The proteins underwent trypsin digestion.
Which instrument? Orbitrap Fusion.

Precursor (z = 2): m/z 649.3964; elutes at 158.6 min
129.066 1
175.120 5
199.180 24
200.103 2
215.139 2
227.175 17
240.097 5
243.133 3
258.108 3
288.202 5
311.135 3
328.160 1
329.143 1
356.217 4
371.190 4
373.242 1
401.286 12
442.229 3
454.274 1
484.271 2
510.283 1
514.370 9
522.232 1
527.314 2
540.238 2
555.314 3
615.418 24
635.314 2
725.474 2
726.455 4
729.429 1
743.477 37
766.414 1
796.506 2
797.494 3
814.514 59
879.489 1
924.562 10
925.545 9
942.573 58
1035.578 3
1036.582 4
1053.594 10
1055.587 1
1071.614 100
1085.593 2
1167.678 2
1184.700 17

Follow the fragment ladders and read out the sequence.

Precursor neutral mass is 1296.778 Da (m/z 649.3964, charge state 2+).

y series (read from the C-terminus; start 19.018, water plus a proton):
y1 175.120: +156.102 = R
y2 288.202: +113.082 = L/I
y3 401.286: +113.084 = L/I
y4 514.370: +113.084 = L/I
y5 615.418: +101.048 = T
y6 743.477: +128.059 = Q
y7 814.514: +71.037 = A
y8 942.573: +128.059 = Q
y9 1071.614: +129.041 = E
y10 1184.700: +113.086 = L/I
Whole peptide (MH+) minus the last y ion: 113.09 = L/I

b-ion series, N-terminus onward, starting at 1.007 (a proton):
b2 227.175: +226.168 = a gap consistent with L/I + L/I
b3 356.217: +129.042 = E
b4 484.271: +128.054 = Q
b5 555.314: +71.043 = A

It matches ILEQAQTILLR, which is 1296.777 Da by calculation. Caveat: nothing in these steps tells L from I.

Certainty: high, 99%
Ions assigned: 175.120 [y1]; 288.202 [y2]; 401.286 [y3]; 514.370 [y4]; 615.418 [y5]; 743.477 [y6]; 814.514 [y7]; 942.573 [y8]; 1071.614 [y9]; 1184.700 [y10]; 227.175 [b2]; 356.217 [b3]; 484.271 [b4]; 555.314 [b5]; 726.455 [y6-NH3]; 796.506 [y7-H2O]; 797.494 [y7-NH3]; 924.562 [y8-H2O]; 925.545 [y8-NH3]; 1167.678 [y10-NH3]; 766.414 [b7-H2O]; 879.489 [b8-H2O]; 199.180 [a2]; 200.103 [int(QA)]; 215.139 [int(TI)]; 240.097 [int(EQ-H2O)]; 243.133 [int(LE)]; 258.108 [int(EQ)]; 311.135 [int(EQA-H2O)]; 328.160 [int(QAQ)]; 329.143 [int(EQA)]; 371.190 [int(LEQ)]; 442.229 [int(LEQA)]